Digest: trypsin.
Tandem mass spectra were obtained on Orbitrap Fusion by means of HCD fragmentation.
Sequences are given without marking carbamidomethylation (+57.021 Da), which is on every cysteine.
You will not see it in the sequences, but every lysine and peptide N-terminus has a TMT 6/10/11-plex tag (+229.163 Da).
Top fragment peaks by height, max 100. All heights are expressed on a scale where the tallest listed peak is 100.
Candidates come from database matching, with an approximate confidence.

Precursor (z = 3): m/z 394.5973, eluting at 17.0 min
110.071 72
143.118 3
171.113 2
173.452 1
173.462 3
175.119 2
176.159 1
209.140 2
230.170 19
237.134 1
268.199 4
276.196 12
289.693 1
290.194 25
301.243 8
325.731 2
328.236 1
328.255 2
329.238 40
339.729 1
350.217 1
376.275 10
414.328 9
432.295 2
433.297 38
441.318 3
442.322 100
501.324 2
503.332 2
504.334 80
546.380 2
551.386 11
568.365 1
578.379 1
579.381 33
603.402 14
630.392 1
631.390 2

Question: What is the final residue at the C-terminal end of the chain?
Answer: Lysine [K].

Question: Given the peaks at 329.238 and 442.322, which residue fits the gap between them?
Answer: The separation is 113.084, consistent with leucine or isoleucine (L/I) at residue mass 113.084.

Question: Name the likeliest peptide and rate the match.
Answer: VIHVAGK
Confidence: 0.99
Next best: none

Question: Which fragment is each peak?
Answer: H immonium 110.07, VA-CO internal 143.12, VA internal 171.11, HV-CO internal 209.14, intact tag 230.17, HV internal 237.13, b3^2+ 290.19, a1 301.24, b1 329.24, b4^2+ 339.73, IHV internal 350.22, y1 376.28, a2 414.33, y2 433.30, b2 442.32, y3 504.33, a3 551.39, b3 579.38, y4 603.40

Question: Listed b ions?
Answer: b1, b2, b3 and b4.

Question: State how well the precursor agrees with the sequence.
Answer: Referenced to the computed m/z of 394.5972, the error is +0.3 ppm.